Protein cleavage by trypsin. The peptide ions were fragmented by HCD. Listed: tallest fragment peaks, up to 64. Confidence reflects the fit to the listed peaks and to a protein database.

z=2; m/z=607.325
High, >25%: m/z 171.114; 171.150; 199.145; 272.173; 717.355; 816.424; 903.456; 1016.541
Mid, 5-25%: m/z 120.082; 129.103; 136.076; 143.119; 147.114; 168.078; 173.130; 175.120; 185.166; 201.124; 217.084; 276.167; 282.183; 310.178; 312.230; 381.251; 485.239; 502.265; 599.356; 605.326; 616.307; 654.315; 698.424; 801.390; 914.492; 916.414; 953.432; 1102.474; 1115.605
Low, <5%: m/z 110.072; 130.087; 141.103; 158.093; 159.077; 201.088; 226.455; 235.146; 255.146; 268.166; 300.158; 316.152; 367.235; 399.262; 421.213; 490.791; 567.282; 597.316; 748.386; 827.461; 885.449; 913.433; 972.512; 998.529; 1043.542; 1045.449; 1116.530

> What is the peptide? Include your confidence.
VAESEVIVDPR (99%)

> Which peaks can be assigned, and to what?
{"143.119": "a2", "158.093": "y1-NH3", "171.114": "b2", "175.120": "y1", "255.146": "y2-NH3", "272.173": "y2", "300.158": "b3", "316.152": "int. SEV", "599.356": "y5", "698.424": "y6", "827.461": "b8", "914.492": "y8", "1043.542": "y9"}
Likely interfering peptide: VVLSVTNPETR, charge 2, m/z 607.84; its peaks: b2 199.145, y2 276.167, b3 312.230, b4 399.262, y4 502.265, y5 616.307, y6 717.355, y7 816.424, y8 903.456, y9 1016.541